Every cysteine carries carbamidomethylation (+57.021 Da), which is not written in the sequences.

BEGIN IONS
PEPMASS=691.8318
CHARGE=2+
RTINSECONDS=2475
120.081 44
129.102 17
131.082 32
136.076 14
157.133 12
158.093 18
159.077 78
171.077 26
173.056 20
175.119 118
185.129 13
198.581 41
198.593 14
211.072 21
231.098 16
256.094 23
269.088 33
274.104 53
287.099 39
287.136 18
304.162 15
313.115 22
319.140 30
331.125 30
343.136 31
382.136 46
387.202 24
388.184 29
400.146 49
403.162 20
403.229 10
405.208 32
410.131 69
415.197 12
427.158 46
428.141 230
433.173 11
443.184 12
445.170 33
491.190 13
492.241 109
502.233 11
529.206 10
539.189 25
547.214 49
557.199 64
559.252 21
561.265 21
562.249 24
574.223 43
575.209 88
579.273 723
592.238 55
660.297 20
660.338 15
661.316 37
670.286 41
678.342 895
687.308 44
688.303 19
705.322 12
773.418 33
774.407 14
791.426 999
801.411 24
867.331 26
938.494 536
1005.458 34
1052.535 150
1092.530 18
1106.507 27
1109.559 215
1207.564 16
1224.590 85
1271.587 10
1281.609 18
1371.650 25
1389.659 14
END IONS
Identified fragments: 175.12 y1 +R; 304.16 y2 +E; 405.21 y3 +T; 492.24 y4 +S; 579.27 y5 +S; 678.34 y6 +V; 791.43 y7 +L; 938.49 y8 +F; 1052.54 y9 +N; 1109.56 y10 +G; 1224.59 y11 +D; 1281.61 y12 +G; 159.08 b2 +TG; 274.10 b3 +D; 331.13 b4 +G; 445.17 b5 +N; 592.24 b6 +F; 705.32 b7 +L; 158.09 y1-NH3; 287.14 y2-NH3; 387.20 y3-H2O; 388.18 y3-NH3; 561.27 y5-H2O; 562.25 y5-NH3; 660.34 y6-H2O; 661.32 y6-NH3; 773.42 y7-H2O; 774.41 y7-NH3; 1092.53 y10-NH3; 1207.56 y11-NH3; 256.09 b3-H2O; 313.12 b4-H2O; 427.16 b5-H2O; 428.14 b5-NH3; 574.22 b6-H2O; 575.21 b6-NH3; 687.31 b7-H2O; 131.08 a2; 173.06 int(GD); 231.10 int(TE); 287.10 int(DGN); 319.14 int(GNF); 120.08 F immonium
What it could be:
1) TGDGNFLVSSTER (confidence 99%)
Mods: none; Molecular formula: C57H91N17O23; Theoretical neutral mass: 1381.6474 Da; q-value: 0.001; Residues whose order the peaks leave open: none

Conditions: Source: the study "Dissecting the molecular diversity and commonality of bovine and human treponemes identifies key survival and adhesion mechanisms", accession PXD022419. Peptides were generated by digestion with trypsin. The measurements were made on Q Exactive.